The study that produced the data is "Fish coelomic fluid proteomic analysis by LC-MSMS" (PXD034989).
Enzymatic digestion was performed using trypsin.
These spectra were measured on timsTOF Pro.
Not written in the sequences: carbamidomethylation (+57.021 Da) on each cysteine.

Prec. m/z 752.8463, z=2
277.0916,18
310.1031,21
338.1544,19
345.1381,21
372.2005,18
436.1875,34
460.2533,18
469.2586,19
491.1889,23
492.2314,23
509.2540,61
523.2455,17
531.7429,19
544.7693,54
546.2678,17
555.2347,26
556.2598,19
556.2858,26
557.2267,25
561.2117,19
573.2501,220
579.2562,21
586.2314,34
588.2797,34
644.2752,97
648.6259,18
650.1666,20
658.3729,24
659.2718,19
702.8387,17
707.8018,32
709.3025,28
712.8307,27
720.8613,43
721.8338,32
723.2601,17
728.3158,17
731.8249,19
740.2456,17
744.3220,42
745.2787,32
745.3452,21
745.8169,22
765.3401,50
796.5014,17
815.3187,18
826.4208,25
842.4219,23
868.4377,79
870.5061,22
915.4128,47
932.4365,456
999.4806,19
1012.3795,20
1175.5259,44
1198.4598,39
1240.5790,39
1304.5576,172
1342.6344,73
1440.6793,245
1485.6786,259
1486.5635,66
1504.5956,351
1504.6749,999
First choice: TVENEPYVHNM[+15.9949]R (confidence 90%)
Mass error: +0.3 ppm; Matched intensity: 52%; Cleavages seen: 4 of 11; Protein: Alpha-2-macroglobulin-like (LOC116038854, A0A8C9Y2E2); Measured neutral mass: 1503.678 Da
Peak assignments:
277.0916,18 <none>
310.1031,21 <none>
338.1544,19 <none>
345.1381,21 <none>
372.2005,18 <y3-CH4SO>
436.1875,34 <none>
460.2533,18 <none>
469.2586,19 <none>
491.1889,23 <none>
492.2314,23 <none>
509.2540,61 <y4-CH4SO>
523.2455,17 <none>
531.7429,19 <none>
544.7693,54 <none>
546.2678,17 <none>
555.2347,26 <b5-H2O>
556.2598,19 <none>
556.2858,26 <none>
557.2267,25 <none>
561.2117,19 <none>
573.2501,220 <b5>
579.2562,21 <y9-H2O^2>
586.2314,34 <none>
588.2797,34 <none>
644.2752,97 <y10-NH3^2>
648.6259,18 <none>
650.1666,20 <none>
658.3729,24 <none>
659.2718,19 <none>
702.8387,17 <none>
707.8018,32 <none>
709.3025,28 <none>
712.8307,27 <none>
720.8613,43 <none>
721.8338,32 <none>
723.2601,17 <none>
728.3158,17 <none>
731.8249,19 <none>
740.2456,17 <none>
744.3220,42 <p-NH3^2>
745.2787,32 <none>
745.3452,21 <none>
745.8169,22 <none>
765.3401,50 <none>
796.5014,17 <none>
815.3187,18 <none>
826.4208,25 <none>
842.4219,23 <none>
868.4377,79 <y7-CH4SO>
870.5061,22 <none>
915.4128,47 <b8-NH3>
932.4365,456 <b8>
999.4806,19 <none>
1012.3795,20 <none>
1175.5259,44 <y9>
1198.4598,39 <none>
1240.5790,39 <none>
1304.5576,172 <y10>
1342.6344,73 <none>
1440.6793,245 <none>
1485.6786,259 <none>
1486.5635,66 <none>
1504.5956,351 <none>
1504.6749,999 <p>